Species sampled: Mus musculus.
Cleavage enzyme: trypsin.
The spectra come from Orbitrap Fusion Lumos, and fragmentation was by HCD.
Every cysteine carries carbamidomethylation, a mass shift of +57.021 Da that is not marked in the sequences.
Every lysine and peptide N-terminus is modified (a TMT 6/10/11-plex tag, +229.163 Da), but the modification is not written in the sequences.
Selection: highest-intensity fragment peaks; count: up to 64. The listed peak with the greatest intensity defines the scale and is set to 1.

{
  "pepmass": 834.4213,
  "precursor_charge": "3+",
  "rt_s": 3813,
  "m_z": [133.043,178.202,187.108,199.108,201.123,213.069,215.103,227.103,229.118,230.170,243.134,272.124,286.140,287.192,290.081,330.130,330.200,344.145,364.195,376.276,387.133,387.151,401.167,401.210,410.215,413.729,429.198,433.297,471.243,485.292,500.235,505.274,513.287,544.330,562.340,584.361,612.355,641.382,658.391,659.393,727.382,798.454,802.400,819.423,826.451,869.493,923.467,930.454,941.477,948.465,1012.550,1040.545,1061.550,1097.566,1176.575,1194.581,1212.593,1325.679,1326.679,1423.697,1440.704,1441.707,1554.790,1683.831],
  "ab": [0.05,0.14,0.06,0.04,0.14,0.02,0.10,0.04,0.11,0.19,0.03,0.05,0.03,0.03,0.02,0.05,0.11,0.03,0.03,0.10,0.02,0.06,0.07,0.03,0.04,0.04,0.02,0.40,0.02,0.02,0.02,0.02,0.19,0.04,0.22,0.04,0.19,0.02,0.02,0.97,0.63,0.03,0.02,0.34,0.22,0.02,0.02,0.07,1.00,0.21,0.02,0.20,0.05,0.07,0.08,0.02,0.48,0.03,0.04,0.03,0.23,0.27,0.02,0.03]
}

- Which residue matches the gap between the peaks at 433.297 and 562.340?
  Gap of 129.043 observed, consistent with residue mass 129.043 for glutamate (E).

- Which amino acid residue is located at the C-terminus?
  It is lysine (K).

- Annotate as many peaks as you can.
  376.28  y1 +K
433.30  y2 +G
562.34  y3 +E
659.39  y4 +P
330.20  y4^2
819.42  y5 +C
410.22  y5^2
948.47  y6 +E
1061.55  y7 +I
1176.58  y8 +D
287.19  b1 +G
513.29  b3 +PE
612.36  b4 +V
727.38  b5 +D
826.45  b6 +V
941.48  b7 +D
1040.55  b8 +V
1097.57  b9 +G
1212.59  b10 +D
1325.68  b11 +I
1440.70  b12 +D
544.33  y3-18
641.38  y4-18
802.40  y5-17
401.21  y5-18^2
930.45  y6-18
923.47  b7-18
1194.58  b10-18
485.29  a3
584.36  a4
798.45  a6
1012.55  a8
187.11  internal VD-28
199.11  internal PE-28
201.12  internal EV-28
215.10  internal VD
227.10  internal PE
229.12  internal EV
243.13  internal IE
272.12  internal DVG
286.14  internal GDI
290.08  internal EC
330.13  internal DVD
344.15  internal EVD
387.13  internal ECP
387.15  internal DVGD
401.17  internal GDID
429.20  internal VDVD
471.24  internal IDIE
133.04  C(cam) immonium
230.17  whole tag
1441.71  b12+i

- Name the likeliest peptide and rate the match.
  {"GPEVDVDVGDIDIECPEGK": "99%"}

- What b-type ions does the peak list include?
  b1, b3, b4, b5, b6, b7, b8, b9, b10, b11 and b12.

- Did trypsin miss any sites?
  Count: 0.

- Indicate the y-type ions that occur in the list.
  y1, y2, y3, y4, y5, y6, y7 and y8.

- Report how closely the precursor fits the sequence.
  Since the calculated m/z is 834.4209, the error works out to +0.5 ppm.